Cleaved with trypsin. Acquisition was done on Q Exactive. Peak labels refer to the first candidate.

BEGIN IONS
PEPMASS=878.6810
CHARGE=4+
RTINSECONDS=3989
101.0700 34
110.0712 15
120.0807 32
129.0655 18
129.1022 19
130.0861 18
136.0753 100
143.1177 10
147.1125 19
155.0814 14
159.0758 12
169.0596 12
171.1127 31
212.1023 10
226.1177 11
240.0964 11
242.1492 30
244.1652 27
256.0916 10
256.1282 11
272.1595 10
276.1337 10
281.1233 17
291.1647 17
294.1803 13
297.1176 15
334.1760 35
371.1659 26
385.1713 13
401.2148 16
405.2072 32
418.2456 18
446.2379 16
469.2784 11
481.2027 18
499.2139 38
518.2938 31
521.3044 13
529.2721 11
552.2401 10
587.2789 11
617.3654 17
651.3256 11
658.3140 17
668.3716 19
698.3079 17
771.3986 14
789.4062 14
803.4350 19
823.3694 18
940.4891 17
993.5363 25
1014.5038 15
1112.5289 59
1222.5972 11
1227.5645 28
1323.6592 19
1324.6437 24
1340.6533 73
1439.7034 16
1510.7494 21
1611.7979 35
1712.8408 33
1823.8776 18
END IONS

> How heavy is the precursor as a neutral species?
First m/z − 1.00728, then × 4: 3510.695 Da.

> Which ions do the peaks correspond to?
ion	m/z
y1	147.1125
y3	291.1647
y4	405.2072
y5	518.2938
y6	617.3654
y7	803.4350
y8	940.4891
y10	1112.5289
y11	1227.5645
y12	1340.6533
y13	1439.7034
y14	1510.7494
y15	1611.7979
y16	1712.8408
b2	171.1127
b3	242.1492
b5	446.2379
b8	789.4062
b11	1014.5038
y1-H2O	129.1022
y1-NH3	130.0861
y17-NH3	1823.8776
b8-H2O	771.3986
a2	143.1177
a5	418.2456
internal-GA	129.0655
internal-PG	155.0814
internal-GT	159.0758
internal-PGA	226.1177
internal-GLT	272.1595
internal-GAF	276.1337
internal-TEPG	385.1713
internal-PGAGTD	499.2139
Q immonium	101.0700
H immonium	110.0712
F immonium	120.0807

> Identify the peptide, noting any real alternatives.
IGAFGLTEPGAGTDAQGQQTTAVLDGDHWVLNGSK
P(correct): 99%

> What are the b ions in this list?
b2, b3, b5, b8 and b11.

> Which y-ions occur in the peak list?
y1, y3, y4, y5, y6, y7, y8, y10, y11, y12, y13, y14, y15 and y16.

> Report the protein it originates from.
Cyclohex-1-ene-1-carbonyl-CoA dehydrogenase (HMPREF9195_00088, A0AA87THK4, Treponema medium), residues 120 to 154.

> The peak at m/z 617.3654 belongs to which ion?
That peak, m/z 617.3654, is y6: the last 6 residues (VLNGSK), charge 1+.